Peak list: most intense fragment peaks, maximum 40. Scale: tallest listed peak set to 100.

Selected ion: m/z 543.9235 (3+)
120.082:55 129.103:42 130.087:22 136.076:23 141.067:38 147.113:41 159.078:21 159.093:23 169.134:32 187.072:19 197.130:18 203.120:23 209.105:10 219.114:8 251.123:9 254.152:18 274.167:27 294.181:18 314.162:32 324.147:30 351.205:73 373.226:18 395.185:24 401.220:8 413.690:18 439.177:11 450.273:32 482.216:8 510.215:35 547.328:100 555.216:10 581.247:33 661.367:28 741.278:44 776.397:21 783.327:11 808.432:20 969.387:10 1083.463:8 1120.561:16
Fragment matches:
imm F: 120.082
y1-H2O: 129.103
y1-NH3: 130.087
y1: 147.113
a2: 159.078
imm W: 159.093
internal-PV-CO: 169.134
b2: 187.072
internal-PV: 197.130
internal-HA: 209.105
internal-PVG: 254.152
y5 2+: 274.167
y2: 294.181
internal-WH: 324.147
y3: 351.205
internal-WHA: 395.185
internal-PVGF: 401.220
internal-DWH: 439.177
y4: 450.273
a4: 482.216
b4: 510.215
y5: 547.328
internal-WHAC[+57.0215]: 555.216
b5: 581.247
y6: 661.367
b6: 741.278
y7: 776.397
b8: 969.387
y10: 1120.561
Peptide matches:
* ADWHAC[+57.0215]LDNPVGFK: 99%
Mods: carbamidomethylation on C6
Chemical formula: C73H104N20O21S
Precursor mass error: +5.0 ppm
Residues whose order the peaks leave open: A1-D2, W3-H4

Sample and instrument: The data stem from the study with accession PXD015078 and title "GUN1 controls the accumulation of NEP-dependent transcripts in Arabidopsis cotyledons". The analysed material came from Arabidopsis thaliana. The sample: strain: Col-0; genotype: wild type; material: seedlings (cotyledons); treatment: lincomycin; time: 6 days after sowing; extract: soluble protein fraction. Digestion: trypsin. Instrument = Q Exactive.